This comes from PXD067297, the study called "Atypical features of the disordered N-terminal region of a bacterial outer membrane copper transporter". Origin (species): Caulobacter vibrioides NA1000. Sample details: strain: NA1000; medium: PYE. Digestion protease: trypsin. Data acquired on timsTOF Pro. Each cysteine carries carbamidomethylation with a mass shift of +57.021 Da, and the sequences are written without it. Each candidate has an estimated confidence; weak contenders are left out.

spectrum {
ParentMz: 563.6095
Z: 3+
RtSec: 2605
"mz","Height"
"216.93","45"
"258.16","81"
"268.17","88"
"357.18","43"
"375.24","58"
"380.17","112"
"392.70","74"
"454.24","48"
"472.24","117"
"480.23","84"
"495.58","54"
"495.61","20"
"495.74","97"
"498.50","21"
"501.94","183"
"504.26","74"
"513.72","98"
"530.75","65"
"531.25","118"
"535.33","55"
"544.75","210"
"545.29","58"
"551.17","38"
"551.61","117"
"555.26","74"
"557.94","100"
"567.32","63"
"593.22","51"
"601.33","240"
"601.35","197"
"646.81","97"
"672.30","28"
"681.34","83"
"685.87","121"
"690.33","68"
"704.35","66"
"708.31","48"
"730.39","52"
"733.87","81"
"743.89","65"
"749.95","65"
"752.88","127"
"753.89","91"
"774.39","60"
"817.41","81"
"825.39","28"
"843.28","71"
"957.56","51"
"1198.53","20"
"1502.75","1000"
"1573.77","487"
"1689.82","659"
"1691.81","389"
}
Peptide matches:
  DAPIGLPGLSEPETVR plus a calcium ion in place of two protons (+37.947 Da), site not determined	40%
  something else	60%
Annotated peaks: PIG internal = 268.17, y3 = 375.24, b5 = 454.24, precursor-NH3+++ = 557.94, b6 = 567.32, y5 = 601.33, y12++ = 646.81, y14 = 1502.75, y15 = 1573.77